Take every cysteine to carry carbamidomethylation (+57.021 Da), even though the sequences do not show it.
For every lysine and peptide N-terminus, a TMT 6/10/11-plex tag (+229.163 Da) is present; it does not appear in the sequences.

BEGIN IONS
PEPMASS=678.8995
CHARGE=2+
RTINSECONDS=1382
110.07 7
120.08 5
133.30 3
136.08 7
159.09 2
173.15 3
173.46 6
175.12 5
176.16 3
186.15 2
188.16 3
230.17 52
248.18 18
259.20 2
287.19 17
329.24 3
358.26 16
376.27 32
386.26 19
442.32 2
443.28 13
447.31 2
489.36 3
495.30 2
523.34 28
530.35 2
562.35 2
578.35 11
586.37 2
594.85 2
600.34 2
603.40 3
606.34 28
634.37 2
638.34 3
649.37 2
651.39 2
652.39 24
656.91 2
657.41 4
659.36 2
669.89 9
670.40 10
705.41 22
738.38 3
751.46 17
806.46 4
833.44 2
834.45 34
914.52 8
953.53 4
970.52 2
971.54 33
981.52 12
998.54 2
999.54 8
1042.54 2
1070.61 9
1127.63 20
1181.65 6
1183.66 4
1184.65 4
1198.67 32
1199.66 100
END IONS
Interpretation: GVGYVEFK (99%)
Modified residues: only the fixed ones
Chemical formula: C59[13C]8H103N11[15N]2O16
Explained intensity: 60%
Backbone bonds with an ion: 7 of 7
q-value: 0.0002
Protein: RNA splicing factor (Pad-1)-like protein (CTHT_0006960, G0RYJ9)
Residues: 272-279
Peaks accounted for:
y1	376.27
y2	523.34
y3	652.39
y4	751.46
y5	914.52
y6	971.54
y7	1070.61
b1	287.19
b2	386.26
b3	443.28
b4	606.34
b5	705.41
b6	834.45
b7	981.52
y3-H2O	634.37
y6-H2O	953.53
a1	259.20
a2	358.26
a4	578.35
a6	806.46
parent-H2O++	669.89
F immonium	120.08
Y immonium	136.08
intact tag	230.17
parent-H2O++ iso1	670.40

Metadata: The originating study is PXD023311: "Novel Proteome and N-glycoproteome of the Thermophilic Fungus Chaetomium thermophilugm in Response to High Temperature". Sample organism: Thermochaetoides thermophila. Sample details: strain: CGMCC 3.17990; material: mycelium; medium: CCM medium; time: 3 days growth; temperature: 30, 50 and 55 °C mixed in one TMT set; fraction: 9. Protease: trypsin. Mass spectrometer Q Exactive Plus, fragmentation HCD.